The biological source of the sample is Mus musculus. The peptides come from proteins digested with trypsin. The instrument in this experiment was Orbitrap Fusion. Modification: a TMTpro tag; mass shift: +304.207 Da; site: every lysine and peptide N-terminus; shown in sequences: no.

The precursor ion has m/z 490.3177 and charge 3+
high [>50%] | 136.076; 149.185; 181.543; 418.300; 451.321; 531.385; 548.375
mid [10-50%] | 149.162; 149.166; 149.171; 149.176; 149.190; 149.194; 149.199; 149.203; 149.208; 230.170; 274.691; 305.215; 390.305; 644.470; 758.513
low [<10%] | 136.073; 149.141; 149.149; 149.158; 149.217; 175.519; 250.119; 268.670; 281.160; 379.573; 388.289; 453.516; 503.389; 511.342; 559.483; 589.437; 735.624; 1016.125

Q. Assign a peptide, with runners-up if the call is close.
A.
#1 LILNYPK (98%)

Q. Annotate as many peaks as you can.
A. 136.076 [immonium Y], 418.300 [b1+], 548.375 [y2+], 531.385 [b2+], 451.321 [y1+], 758.513 [b4+], 274.691 [y2++], 644.470 [b3+], 390.305 [a1+], 305.215 [tag ion], 503.389 [a2+]

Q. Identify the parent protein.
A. Neurofibromin (Nf1, Q04690), residues 792 to 798.

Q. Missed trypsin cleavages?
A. None.